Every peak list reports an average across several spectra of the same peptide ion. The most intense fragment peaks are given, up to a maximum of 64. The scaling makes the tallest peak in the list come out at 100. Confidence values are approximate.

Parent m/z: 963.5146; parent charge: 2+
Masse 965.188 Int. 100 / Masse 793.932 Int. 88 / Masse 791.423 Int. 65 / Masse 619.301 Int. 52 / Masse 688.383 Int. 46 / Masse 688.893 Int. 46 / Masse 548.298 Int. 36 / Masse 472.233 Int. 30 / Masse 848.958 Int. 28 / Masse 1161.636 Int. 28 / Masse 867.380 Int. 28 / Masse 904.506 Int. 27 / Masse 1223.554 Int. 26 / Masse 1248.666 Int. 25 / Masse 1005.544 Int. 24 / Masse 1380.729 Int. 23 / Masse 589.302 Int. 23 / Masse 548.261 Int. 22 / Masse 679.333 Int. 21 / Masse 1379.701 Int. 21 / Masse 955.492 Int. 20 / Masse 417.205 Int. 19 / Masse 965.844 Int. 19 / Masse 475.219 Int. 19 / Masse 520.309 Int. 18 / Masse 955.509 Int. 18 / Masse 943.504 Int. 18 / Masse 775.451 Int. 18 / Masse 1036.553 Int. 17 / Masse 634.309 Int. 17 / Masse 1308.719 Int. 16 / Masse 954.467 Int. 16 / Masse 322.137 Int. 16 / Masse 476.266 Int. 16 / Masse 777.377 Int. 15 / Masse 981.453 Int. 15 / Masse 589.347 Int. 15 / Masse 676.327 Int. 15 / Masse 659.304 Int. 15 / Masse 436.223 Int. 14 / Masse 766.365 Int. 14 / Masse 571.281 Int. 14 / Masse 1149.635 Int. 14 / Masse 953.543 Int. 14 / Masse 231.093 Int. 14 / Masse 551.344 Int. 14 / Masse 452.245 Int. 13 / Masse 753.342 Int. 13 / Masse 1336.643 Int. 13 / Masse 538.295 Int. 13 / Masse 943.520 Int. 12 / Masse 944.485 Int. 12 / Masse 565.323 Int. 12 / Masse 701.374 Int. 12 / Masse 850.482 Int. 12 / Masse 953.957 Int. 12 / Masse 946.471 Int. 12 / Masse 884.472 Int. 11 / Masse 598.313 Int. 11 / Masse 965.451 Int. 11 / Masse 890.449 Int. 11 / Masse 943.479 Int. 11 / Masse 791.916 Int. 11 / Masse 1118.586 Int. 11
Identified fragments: 231.093: b2, 472.233: b4, 476.266: y4, 589.347: y5, 619.301: b5, 676.327: b6, 775.451: y7, 777.377: b7, 791.916: y14 2+, 890.449: b8, 904.506: y8-H2O, 1036.553: y9, 1149.635: y10
Assignment: TEIQFGTLNFSVLSLEK
Confidence: 99%
Elemental formula: C88H140N20O28
Calculated mass: 1925.0146 Da
Intensity explained: 18%
Bond coverage: 10 of 16

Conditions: organism=Zea mays. Fragmented by CID.